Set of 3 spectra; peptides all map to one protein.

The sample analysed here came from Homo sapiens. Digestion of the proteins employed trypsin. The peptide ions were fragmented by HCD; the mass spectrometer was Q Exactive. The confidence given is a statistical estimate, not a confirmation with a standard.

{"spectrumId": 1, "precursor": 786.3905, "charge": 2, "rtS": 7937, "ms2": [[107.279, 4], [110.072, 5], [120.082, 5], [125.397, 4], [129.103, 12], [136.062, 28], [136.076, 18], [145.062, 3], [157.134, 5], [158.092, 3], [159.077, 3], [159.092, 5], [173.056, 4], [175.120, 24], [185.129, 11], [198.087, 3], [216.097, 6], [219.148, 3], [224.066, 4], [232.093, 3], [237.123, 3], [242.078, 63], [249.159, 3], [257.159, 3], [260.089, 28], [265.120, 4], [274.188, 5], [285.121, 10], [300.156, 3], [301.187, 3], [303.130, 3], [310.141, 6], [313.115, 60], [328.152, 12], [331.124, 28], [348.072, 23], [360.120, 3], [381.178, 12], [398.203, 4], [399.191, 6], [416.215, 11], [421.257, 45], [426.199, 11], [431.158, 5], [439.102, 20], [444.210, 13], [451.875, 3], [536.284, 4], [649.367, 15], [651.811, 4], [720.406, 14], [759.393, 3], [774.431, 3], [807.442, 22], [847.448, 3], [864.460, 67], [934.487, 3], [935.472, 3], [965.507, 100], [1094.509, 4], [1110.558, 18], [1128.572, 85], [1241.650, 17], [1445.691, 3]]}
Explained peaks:
y1 175.120
y2 274.188
y3 421.257
y4 536.284
y5 649.367
y6 720.406
y7 807.442
y8 864.460
y9 965.507
y10 1128.572
y11 1241.650
b2 173.056
b3 260.089
b4 331.124
b5 444.210
y1-NH3 158.092
y2-NH3 257.159
y10-H2O 1110.558
b3-H2O 242.078
b4-H2O 313.115
b5-H2O 426.199
a2 145.062
a3 232.093
a4 303.130
a5 416.215
int. AL-CO 157.134
int. SA 159.077
int. AL 185.129
int. GSA-H2O 198.087
int. GSA 216.097
int. YT-CO 237.123
int. YT 265.120
int. ALD 300.156
imm F 120.082
imm Y 136.076
Peptide: DGSALYTGSALDFVR
Confidence: secure, 99%

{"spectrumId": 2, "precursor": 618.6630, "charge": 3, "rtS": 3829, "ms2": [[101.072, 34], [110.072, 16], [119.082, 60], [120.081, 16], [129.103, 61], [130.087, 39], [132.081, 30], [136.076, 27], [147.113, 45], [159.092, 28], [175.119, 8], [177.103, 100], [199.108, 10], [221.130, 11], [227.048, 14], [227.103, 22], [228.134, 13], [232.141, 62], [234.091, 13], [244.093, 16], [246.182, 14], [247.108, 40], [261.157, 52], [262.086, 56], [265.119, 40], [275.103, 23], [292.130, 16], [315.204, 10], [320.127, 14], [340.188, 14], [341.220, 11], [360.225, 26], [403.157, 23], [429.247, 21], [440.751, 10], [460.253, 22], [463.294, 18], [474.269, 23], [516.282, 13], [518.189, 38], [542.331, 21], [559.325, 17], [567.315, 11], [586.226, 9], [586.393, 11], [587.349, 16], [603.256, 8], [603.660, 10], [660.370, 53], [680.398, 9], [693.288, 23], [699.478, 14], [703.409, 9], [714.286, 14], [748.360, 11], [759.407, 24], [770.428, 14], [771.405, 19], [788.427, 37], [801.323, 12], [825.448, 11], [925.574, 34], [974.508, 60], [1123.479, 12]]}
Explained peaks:
y1 147.113
y2 246.182
y5 586.393
y6 699.478
y8 925.574
y8²⁺ 463.294
y12²⁺ 703.409
y14²⁺ 825.448
b2 320.127
b4 586.226
b5 714.286
b6 801.323
b12²⁺ 748.360
y1-H2O 129.103
y1-NH3 130.087
a1 177.103
a2 292.130
int. PEI 340.188
int. ILN 341.220
int. PEILN 567.315
int. PEILNL 680.398
imm Q 101.072
imm H 110.072
imm F 120.081
Peptide: (+57.02)-FDEHQSKPEILNLVK
Confidence: probable, 90%

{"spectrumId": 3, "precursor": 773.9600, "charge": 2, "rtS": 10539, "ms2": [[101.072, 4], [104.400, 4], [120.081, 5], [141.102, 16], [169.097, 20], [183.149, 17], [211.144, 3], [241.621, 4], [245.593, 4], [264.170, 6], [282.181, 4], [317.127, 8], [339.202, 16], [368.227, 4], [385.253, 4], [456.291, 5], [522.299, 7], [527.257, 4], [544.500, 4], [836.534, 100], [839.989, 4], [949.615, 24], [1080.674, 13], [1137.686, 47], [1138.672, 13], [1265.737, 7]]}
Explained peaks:
y3 385.253
y4 456.291
y8 836.534
y9 949.615
y11 1137.686
y12 1265.737
b2 169.097
b3 282.181
y3-NH3 368.227
b3-H2O 264.170
a2 141.102
int. PL-CO 183.149
int. PL 211.144
int. QGM 317.127
int. PLQ 339.202
imm Q 101.072
Peptide: APLQGMLPGLLAPLR
Confidence: secure, 99%

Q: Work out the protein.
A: Collagen alpha-3(VI) chain (COL6A3, P12111).